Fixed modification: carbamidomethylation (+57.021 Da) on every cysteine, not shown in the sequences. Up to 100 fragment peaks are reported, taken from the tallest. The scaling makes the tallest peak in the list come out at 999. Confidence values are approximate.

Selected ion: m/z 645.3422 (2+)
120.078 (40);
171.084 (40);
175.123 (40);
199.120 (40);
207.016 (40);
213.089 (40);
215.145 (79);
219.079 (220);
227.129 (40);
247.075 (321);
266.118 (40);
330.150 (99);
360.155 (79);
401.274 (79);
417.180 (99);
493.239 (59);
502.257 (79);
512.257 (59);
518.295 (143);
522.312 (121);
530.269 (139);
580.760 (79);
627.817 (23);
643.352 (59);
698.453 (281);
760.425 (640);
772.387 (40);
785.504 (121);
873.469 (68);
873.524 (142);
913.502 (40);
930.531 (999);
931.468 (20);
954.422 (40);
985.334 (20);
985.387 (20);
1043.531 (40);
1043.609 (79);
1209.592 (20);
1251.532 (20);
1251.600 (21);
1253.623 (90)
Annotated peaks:
518.295,y4
760.425,y6 +LE
930.531,y8 +GI
1043.609,y9 +I
522.312,y9++
247.075,b2 +DM
360.155,b3 +I
417.180,b4 +G
530.269,b5 +I
643.352,b6 +L
772.387,b7 +E
913.502,y8-NH3
512.257,b5-H2O
219.079,a2
Suggested sequence: DMIGILEETIR, probability 0.99
Modifications: none | Elemental formula: C55H96N14O19S | Calculated monoisotopic mass: 1288.6697 Da | Error: +0.1 ppm | Backbone bonds with an ion: 6 of 10 | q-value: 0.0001 | Observed mass: 1288.670 Da

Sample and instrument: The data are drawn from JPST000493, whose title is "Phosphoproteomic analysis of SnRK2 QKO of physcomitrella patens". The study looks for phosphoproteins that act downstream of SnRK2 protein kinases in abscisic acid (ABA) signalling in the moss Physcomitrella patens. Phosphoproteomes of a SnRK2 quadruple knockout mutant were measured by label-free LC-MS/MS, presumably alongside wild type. Sample details: organism: Physcomitrella patens. Proteins were digested with trypsin. Measurements were performed with TripleTOF 5600 as the instrument.